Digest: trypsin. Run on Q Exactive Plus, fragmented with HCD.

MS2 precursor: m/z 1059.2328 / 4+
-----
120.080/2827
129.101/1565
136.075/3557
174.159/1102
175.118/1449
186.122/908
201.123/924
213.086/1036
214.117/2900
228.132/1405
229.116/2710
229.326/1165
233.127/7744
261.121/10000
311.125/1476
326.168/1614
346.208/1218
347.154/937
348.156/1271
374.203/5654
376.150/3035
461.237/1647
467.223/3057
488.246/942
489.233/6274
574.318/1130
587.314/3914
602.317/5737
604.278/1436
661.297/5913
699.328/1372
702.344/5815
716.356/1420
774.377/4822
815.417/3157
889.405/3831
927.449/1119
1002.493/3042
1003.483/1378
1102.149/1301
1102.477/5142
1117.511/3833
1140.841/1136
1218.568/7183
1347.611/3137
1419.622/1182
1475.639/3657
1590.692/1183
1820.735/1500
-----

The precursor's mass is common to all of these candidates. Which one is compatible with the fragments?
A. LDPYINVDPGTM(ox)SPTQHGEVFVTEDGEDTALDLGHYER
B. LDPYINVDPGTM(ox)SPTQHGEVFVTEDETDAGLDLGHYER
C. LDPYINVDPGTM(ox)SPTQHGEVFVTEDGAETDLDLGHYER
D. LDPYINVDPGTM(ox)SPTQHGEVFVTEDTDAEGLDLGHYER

The answer is C. Totals of matched b and y ions: 16 for A, 16 for B, 19 for C and 16 for D.

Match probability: 98%
Identified fragments: 120.080 is imm(F) | 136.075 is imm(Y) | 175.118 is y1 | 186.122 is NV-CO internal | 201.123 is a2 | 213.086 is DP internal | 214.117 is NV internal | 228.132 is IN internal | 229.116 is b2 | 233.127 is PY-CO internal | 261.121 is PY internal | 326.168 is b3 | 346.208 is VFV internal | 374.203 is PYI internal | 376.150 is DPY internal | 461.237 is a4 | 467.223 is y3 | 488.246 is PYIN internal | 489.233 is b4 | 574.318 is a5 | 587.314 is PYINV internal | 602.317 is b5 | 604.278 is y4 | 661.297 is y5 | 699.328 is b6-NH3 | 702.344 is PYINVD internal | 716.356 is b6 | 774.377 is y6 | 815.417 is b7 | 889.405 is y7 | 1002.493 is y8 | 1102.149 is y30^3 | 1117.511 is y9 | 1218.568 is y10 | 1347.611 is y11 | 1419.622 is b13 | 1475.639 is y13 | 1590.692 is y14